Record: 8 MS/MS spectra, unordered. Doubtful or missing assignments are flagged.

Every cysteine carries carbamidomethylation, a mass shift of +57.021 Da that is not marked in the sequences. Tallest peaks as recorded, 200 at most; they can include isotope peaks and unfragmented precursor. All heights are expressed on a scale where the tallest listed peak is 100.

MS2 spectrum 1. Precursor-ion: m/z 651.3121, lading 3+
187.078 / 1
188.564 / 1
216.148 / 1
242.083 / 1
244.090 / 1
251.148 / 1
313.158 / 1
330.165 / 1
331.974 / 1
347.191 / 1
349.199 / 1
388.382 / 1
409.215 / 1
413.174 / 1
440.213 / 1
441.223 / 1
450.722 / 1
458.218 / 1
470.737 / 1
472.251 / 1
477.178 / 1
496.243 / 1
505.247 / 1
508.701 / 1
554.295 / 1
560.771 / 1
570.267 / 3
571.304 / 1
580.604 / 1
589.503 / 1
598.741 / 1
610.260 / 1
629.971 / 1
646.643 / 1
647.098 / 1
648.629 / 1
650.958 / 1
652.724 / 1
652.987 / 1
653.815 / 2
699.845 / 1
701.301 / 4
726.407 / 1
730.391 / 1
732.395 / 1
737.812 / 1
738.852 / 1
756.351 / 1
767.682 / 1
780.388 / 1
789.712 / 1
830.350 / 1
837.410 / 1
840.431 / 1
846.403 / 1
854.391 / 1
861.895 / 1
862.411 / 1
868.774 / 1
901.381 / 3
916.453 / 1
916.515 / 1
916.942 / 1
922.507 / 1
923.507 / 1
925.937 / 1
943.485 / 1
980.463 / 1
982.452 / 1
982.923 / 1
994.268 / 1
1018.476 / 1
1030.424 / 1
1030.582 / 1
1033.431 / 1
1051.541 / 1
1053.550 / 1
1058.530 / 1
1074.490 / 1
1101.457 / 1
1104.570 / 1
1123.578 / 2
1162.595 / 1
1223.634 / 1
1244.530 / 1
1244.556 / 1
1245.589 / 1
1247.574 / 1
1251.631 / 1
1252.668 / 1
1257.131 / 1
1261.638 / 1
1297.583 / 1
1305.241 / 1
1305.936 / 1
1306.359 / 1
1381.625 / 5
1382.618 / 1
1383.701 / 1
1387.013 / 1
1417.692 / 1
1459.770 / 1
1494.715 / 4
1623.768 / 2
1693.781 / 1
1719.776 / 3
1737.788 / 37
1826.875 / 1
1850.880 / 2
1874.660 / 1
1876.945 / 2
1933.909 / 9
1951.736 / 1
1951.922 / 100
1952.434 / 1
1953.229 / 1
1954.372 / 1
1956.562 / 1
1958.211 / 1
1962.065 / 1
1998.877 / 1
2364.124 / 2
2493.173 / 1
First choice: TIDQIHK(+86.04)EAEMEEHR
Confidence in the match: fairly confident
Molecular formula: C81H130N24O30S | Precursor mass error: +2.0 ppm | Intensity explained: 73% | Cleavages seen: 12 of 14 | Neutral mass: 1950.914 Da
Explained peaks:
ion	m/z
y3	441.223
y4	570.267
y5	701.301
y6	830.350
y7	901.381
y8	1030.424
y9	1244.556
y10	1381.625
y11	1494.715
y13	1737.788
y14	1850.880
y14++	925.937
b3	330.165
b4	458.218
b5	571.304
b7	922.507
b8	1051.541
b10	1251.631
b12++	756.351
y11-H2O++	738.852
y13-H2O	1719.776
y14-H2O++	916.942
b4-H2O	440.213
b9-H2O	1104.570
a10	1223.634
prec	1951.922
y10 isotope	1382.618

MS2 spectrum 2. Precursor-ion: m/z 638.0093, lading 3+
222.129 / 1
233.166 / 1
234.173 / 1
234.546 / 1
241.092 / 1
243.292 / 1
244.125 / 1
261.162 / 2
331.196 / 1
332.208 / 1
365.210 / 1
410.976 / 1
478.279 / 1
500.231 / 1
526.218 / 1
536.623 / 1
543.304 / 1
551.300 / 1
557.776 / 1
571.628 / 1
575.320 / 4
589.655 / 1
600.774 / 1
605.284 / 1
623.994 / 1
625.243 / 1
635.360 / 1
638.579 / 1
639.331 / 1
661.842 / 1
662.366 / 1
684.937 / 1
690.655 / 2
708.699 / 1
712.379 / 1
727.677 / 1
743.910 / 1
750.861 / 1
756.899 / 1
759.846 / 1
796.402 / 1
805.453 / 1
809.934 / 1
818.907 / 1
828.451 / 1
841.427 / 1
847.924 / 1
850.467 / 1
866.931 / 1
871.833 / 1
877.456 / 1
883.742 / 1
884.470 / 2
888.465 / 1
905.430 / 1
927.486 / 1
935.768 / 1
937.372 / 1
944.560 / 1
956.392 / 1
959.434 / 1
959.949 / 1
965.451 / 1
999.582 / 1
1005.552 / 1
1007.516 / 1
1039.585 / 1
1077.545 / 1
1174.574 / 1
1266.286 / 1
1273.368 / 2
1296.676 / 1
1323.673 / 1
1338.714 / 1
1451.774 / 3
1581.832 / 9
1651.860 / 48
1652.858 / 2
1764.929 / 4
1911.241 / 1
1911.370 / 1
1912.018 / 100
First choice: FLAEQFHLK(+86.04)HPFPSK
Confidence in the match: leaning
Neutral mass: 1911.006 Da
Explained peaks:
ion	m/z
y3	331.196
y5	575.320
y6	712.379
y8	1039.585
y10++	662.366
y11	1451.774
y13	1651.860
y14	1764.929
b2	261.162
b12	1581.832
a2	233.166
prec	1912.018
y13 isotope	1652.858

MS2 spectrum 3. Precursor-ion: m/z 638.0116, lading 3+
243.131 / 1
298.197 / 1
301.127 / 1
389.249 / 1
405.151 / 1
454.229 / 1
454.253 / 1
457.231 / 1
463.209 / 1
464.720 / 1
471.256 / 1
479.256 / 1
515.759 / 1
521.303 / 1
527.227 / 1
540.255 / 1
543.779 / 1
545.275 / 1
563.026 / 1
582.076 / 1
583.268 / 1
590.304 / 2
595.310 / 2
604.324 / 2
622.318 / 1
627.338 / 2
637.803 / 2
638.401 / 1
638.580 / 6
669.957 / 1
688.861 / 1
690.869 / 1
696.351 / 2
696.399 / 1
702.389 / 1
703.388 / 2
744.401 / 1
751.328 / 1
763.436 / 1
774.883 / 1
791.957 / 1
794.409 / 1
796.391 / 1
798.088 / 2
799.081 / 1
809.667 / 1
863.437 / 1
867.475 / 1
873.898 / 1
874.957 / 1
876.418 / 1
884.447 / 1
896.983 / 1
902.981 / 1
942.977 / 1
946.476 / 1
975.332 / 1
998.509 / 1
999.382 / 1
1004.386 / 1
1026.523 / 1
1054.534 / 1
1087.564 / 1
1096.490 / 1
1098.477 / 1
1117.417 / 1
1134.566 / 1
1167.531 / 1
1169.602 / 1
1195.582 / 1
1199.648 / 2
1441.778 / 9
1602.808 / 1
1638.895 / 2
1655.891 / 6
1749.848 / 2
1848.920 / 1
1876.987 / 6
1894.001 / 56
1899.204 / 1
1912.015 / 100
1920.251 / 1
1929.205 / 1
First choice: QQK(+86.04)EIIEHGIELFNK
Confidence in the match: doubtful
Neutral mass: 1911.013 Da
Explained peaks:
ion	m/z
y4	521.303
y6	763.436
y8++	479.256
y9++	543.779
y10	1199.648
y12	1441.778
y13	1655.891
b3	471.256
b11++	696.351
y13-NH3	1638.895
b3-NH3	454.229
b4-NH3	583.268
b12-NH3++	744.401
b14-NH3++	874.957
prec	1912.015

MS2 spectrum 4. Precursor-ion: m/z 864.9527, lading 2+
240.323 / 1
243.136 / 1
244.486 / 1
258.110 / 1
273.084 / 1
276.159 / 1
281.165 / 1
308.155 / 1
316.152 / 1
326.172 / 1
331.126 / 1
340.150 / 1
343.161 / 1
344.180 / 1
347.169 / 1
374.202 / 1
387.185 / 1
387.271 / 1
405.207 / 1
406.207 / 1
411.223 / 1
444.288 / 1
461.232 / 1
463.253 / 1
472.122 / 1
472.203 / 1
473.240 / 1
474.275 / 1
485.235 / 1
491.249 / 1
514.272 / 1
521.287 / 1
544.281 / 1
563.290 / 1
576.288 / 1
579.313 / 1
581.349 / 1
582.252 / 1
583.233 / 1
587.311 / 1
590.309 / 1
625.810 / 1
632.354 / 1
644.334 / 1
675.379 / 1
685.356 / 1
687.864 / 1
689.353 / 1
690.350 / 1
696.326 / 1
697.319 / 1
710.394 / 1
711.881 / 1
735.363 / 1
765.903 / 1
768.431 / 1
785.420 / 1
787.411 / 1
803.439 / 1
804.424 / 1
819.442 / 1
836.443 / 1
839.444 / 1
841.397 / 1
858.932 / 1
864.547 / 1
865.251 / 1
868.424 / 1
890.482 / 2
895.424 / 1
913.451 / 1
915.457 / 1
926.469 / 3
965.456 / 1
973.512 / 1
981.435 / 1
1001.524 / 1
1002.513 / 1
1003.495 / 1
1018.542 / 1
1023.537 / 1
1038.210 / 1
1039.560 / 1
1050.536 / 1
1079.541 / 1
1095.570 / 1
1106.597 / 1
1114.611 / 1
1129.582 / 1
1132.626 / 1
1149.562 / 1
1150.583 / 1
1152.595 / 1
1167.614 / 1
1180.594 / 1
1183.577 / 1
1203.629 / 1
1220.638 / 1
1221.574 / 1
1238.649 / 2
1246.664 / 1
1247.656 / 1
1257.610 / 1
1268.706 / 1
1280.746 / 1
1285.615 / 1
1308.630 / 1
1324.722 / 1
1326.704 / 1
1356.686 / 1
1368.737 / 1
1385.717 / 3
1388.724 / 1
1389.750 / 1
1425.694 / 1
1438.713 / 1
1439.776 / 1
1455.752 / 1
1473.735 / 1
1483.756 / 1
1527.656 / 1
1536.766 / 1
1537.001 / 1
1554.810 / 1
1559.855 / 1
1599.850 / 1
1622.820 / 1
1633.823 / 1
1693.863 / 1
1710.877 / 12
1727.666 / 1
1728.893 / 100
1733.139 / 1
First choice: EK(+86.04)FAQLSEEHGIVR
Confidence in the match: doubtful
Neutral mass: 1727.891 Da
Explained peaks:
ion	m/z
y3	387.271
y4	444.288
y5	581.349
y6	710.394
y7	839.444
y8	926.469
y9	1039.560
y10	1167.614
y11	1238.649
y12	1385.717
y13	1599.850
b2	344.180
b3	491.249
b5	690.350
b10	1285.615
y10-NH3	1150.583
y11-H2O	1220.638
b2-H2O	326.172
b3-H2O	473.240
b4-H2O	544.281
b6-H2O	785.420
b13-H2O	1536.766
a3	463.253
a10	1257.610
prec	1728.893

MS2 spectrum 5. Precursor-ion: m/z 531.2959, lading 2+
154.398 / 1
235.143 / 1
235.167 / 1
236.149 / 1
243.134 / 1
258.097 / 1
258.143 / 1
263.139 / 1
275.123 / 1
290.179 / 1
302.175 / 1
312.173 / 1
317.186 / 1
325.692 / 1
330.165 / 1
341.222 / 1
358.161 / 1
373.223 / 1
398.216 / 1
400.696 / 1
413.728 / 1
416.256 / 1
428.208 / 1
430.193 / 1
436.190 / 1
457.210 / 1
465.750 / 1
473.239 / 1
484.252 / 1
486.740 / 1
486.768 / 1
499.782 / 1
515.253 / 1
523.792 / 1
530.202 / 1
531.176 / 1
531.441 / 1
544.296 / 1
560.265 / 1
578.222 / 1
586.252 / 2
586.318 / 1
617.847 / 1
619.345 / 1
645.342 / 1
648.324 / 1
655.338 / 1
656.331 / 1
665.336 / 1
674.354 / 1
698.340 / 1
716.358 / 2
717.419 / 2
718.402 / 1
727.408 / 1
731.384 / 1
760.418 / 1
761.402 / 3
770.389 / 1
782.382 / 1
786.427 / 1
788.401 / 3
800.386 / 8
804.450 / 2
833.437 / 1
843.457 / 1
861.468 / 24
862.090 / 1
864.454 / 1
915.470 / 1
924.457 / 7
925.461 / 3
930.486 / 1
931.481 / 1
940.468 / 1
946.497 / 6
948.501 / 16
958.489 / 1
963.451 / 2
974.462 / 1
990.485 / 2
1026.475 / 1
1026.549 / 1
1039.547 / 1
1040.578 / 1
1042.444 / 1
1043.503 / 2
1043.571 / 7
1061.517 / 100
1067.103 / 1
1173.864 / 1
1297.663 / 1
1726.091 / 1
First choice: LSGSK(+86.04)NLEK
Confidence in the match: leaning
Could also be: LSGSKNLEK(+86.04) (doubtful)
Positional isomers that this scan does not fully resolve.
Neutral mass: 1060.577 Da
Explained peaks (first sequence):
ion	m/z
y5	717.419
y6	804.450
y7	861.468
y8	948.501
b3	258.143
b7	786.427
b8	915.470
y7-H2O	843.457
y8-H2O	930.486
y8-NH3	931.481
y8-H2O++	465.750
b6-H2O	655.338
b6-NH3	656.331
internal-GSK(+86.04)N	473.239

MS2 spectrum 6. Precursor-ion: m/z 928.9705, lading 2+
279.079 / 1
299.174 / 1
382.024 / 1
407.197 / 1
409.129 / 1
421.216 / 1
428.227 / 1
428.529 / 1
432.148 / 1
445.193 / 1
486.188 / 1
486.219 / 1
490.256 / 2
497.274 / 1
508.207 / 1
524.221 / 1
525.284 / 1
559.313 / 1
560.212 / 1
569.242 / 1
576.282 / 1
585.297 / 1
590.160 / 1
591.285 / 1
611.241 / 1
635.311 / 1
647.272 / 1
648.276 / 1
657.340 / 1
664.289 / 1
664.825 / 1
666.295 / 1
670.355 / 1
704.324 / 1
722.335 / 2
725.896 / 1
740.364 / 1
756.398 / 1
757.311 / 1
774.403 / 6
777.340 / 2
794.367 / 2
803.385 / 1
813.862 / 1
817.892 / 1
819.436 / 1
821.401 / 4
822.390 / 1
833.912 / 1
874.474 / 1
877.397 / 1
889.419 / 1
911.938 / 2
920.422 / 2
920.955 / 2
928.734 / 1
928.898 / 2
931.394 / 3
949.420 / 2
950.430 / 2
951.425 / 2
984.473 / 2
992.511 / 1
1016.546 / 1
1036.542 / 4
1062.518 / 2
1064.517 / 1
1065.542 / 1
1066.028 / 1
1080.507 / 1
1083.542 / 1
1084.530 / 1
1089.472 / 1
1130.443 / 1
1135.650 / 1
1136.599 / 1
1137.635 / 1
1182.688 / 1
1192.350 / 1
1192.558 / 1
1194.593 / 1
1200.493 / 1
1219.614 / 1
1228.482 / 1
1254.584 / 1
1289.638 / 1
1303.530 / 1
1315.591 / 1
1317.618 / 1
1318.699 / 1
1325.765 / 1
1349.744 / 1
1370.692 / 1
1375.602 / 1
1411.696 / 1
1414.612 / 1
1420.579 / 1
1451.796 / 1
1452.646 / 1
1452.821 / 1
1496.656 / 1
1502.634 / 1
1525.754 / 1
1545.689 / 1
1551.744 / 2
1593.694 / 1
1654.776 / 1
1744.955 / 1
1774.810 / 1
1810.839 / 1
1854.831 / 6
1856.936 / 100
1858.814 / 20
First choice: YGGETK(+86.04)VYVGNLGTGAGK
Confidence in the match: tentative
Neutral mass: 1855.926 Da
Explained peaks:
ion	m/z
y6	490.256
y9	774.403
y11	1036.542
y13	1349.744
y14++	725.896
b5	508.207
b6	722.335
b7	821.401
b8	984.473
b9	1083.542
b11	1254.584
b14	1525.754
y9-H2O	756.398
y12-H2O++	559.313
b6-H2O	704.324
b7-H2O	803.385
b9-H2O	1065.542
prec	1856.936

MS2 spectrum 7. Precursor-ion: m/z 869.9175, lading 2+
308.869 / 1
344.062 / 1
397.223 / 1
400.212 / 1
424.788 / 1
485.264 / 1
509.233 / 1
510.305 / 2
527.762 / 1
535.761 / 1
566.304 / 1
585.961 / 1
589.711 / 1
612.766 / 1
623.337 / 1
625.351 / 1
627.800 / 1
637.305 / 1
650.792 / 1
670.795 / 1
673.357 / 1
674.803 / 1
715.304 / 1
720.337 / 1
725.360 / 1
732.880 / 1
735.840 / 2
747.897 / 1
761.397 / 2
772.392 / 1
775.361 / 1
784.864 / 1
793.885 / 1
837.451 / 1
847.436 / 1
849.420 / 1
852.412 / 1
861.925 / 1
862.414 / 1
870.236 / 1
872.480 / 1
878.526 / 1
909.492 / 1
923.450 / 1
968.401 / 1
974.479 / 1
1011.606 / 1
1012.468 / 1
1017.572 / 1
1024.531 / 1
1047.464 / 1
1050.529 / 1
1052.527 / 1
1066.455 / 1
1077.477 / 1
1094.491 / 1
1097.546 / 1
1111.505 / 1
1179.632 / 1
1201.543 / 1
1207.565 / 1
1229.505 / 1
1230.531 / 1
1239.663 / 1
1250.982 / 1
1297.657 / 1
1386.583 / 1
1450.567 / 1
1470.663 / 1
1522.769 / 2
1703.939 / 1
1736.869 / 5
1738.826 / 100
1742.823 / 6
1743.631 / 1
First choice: GCGPEK(+86.04)DHVYLQLH
Confidence in the match: tentative
Neutral mass: 1737.820 Da
Explained peaks:
ion	m/z
y3	397.223
y4	510.305
y5	673.357
y7	909.492
y8	1024.531
y11++	732.880
y12++	761.397
b6	715.304
b9	1066.455
b10	1229.505
b12	1470.663
b12++	735.840
prec	1738.826

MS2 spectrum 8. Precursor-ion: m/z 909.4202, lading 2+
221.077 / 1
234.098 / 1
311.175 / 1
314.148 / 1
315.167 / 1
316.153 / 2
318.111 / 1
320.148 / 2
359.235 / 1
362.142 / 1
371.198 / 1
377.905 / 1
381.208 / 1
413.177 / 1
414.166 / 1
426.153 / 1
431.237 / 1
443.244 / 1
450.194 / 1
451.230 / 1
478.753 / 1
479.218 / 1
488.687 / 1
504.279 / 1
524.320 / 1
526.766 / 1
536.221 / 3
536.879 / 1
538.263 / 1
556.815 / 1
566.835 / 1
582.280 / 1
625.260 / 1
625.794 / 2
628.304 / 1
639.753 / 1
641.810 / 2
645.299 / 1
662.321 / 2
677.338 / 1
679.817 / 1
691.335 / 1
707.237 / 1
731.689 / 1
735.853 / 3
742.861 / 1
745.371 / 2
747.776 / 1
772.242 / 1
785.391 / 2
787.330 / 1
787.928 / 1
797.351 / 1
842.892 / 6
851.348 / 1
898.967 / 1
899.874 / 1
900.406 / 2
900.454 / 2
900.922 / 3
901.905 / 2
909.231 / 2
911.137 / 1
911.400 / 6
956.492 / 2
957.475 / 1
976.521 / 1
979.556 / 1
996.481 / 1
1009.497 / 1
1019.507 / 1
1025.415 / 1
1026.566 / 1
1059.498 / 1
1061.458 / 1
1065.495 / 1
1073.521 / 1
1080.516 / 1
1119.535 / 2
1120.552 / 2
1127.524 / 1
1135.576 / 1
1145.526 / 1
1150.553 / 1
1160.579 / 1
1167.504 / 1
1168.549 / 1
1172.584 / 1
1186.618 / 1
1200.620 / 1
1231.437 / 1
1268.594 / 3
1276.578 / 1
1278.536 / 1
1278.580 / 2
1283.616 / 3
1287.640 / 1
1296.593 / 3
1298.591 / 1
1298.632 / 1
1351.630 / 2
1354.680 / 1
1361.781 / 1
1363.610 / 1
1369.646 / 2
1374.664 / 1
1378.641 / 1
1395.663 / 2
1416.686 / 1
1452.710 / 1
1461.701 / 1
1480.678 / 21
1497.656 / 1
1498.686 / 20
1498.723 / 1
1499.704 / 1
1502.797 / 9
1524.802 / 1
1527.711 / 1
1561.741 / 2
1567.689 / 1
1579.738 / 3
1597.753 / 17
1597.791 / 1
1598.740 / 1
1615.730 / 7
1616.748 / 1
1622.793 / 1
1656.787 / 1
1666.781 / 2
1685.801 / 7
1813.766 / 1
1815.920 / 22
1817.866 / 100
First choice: TTPAAHK(+86.04)YYYSEVSD
Confidence in the match: fairly confident
Molecular formula: C82H116N18O29 | Precursor mass error: +5.7 ppm | Intensity explained: 29% | Cleavages seen: 9 of 14 | Neutral mass: 1816.826 Da
Explained peaks:
ion	m/z
y2	221.077
y3	320.148
y5	536.221
y8	1025.415
y13	1615.730
b4	371.198
b8	956.492
b10++	641.810
b11	1369.646
b12	1498.686
b13	1597.753
b14++	842.892
b11-H2O	1351.630
b12-H2O	1480.678
b13-H2O	1579.738
b14-H2O	1666.781
prec-H2O++	900.406
internal-SEV	316.153
internal-YYS	414.166
internal-YSEV	479.218
y13 isotope	1616.748

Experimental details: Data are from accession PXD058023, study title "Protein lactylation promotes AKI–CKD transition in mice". Source organism: Mus musculus. The digest was prepared with trypsin. Recorded on timsTOF Pro. Processing: isotope clusters collapsed and converted to charge 1; other peaks left as measured.